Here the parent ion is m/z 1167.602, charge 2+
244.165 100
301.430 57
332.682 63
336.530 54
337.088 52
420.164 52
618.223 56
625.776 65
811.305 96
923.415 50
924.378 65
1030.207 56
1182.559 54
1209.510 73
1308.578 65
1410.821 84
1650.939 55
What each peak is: 244.165 y2, 420.164 b4, 811.305 b7, 924.378 b8, 1209.510 b11, 1308.578 b12, 1410.821 y14
Interpretation: [-17.0265]-QNGHEDFLGDLVAEAVLSVLPK
Posterior probability: 90%
Modifications: cyclisation to pyroglutamate on the N-terminus; Molecular formula: C105H164N26O34; Explained intensity: 49%; Bond coverage: 6 of 21; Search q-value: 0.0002; Neutral mass: 2333.189 Da

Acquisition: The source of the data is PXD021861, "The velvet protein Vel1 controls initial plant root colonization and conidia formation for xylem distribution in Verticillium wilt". The sample under study is from Verticillium dahliae JR2. Conditions of this sample: strain: JR2; material: mycelium; medium: potato dextrose medium; time: 72 h growth; extract: GFP-Trap affinity pull-down. Protease used: trypsin. MS instrument: Q Exactive HF. These are deconvoluted peaks, so an ion of higher charge, the precursor included, can appear at its 1+ m/z.